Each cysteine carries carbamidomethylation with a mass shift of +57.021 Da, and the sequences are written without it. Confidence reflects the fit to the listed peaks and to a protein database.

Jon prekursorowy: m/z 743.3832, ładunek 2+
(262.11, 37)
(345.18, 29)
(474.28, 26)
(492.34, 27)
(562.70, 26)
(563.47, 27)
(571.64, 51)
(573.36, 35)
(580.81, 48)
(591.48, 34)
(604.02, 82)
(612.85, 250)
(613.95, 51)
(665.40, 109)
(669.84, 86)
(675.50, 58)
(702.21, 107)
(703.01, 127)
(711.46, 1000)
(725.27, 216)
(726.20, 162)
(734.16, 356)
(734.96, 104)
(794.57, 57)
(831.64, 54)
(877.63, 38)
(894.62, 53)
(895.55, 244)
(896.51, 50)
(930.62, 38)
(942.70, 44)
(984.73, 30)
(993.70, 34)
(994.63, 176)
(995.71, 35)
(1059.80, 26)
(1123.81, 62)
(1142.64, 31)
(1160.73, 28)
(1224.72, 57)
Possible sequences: {"FNTEVTENLM[Oxidation]K[Label:13C(6)15N(2)]K[Label:13C(6)15N(2)]": "confident, 99%"}
Modified residues: oxidation on M10, a heavy SILAC label on K11 and a heavy SILAC label on K12 | Chemical formula: C51[13C]12H104N12[15N]4O22S | Error: +0.2 ppm | Explained intensity: 44% | Cleavages seen: 6 of 11 | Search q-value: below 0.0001 | Protein: Large ribosomal subunit protein uL5 (rplE, A6QJ80) | Protein positions: 8-19 | Species: Staphylococcus aureus | Precursor neutral mass: 1484.752 Da | Order not fixed by the main ion series: T3-E4, N8-K12
Fragment assignments: 734.16: precursor-H2O++; 612.85: y10++; 895.55: y7+; 994.63: y8+; 665.40: y5+; 669.84: y11++; 604.02: y10-H2O++; 675.50: b6-NH3+; 794.57: y6+; 1224.72: y10+; 896.51: y7+ 13C; 877.63: y7-H2O+; 262.11: b2+; 995.71: y8+ 13C; 573.36: b5-H2O+; 591.48: b5+; 345.18: b3-H2O+; 563.47: a5+; 492.34: b4+; 474.28: b4-H2O+

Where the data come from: Species: Staphylococcus aureus subsp. aureus str. Newman. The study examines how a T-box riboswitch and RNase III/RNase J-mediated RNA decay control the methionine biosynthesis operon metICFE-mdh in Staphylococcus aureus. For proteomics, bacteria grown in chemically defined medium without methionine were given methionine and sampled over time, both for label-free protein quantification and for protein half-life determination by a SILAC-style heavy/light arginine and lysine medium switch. Protein cleavage by trypsin. Low-resolution MS/MS; allow 0.5 m/z on fragment masses.